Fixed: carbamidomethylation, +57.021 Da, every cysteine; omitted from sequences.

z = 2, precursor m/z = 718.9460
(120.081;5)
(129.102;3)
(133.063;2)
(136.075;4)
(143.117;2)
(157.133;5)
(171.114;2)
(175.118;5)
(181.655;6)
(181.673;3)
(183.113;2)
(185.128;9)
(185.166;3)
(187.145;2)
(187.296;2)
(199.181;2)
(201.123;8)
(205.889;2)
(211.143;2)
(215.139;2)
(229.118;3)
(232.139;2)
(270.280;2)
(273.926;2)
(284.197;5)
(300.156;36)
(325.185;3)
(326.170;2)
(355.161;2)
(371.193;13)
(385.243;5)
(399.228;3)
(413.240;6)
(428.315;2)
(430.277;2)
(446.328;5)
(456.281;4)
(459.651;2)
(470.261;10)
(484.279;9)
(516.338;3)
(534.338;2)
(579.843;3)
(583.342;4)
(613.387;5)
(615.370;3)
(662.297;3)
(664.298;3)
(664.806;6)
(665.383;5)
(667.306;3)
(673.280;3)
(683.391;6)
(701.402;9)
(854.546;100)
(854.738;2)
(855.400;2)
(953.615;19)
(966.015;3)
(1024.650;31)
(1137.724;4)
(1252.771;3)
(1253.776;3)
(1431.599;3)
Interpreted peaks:
y8	854.546
b3	300.156
y10	1024.650
y9	953.615
internal ADIA	371.193
b5	484.279
b2	185.128
internal DI-28	201.123
b4	413.240
internal IAV	284.197
a2	157.133
y1	175.118
a4	385.243
b6	583.342
y11	1137.724
a5	456.281
y12 isotope	1253.776
y12	1252.771
internal DI	229.118
y4	430.277
y2	232.139
internal AV	171.114
internal TL	215.139
internal AV-28	143.117
internal TL-28	187.145
Plausible peptides:
1) LADIAVPTLLVVGR (secure, 99%)
Chemical formula: C66H117N17O18; Theoretical neutral mass: 1435.8762 Da; Precursor error: +0.8 ppm; Share of listed intensity explained: 68%; Bond coverage: 8 of 13; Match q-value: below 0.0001; Precursor neutral mass: 1435.877 Da; Stretches of unproven order: L1-A2, P7-L10

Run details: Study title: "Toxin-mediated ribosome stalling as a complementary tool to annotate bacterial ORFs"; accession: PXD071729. Origin (species): Mycobacterium tuberculosis H37Rv. The peptides result from digestion with trypsin. Mass spectrometer used: Orbitrap Eclipse.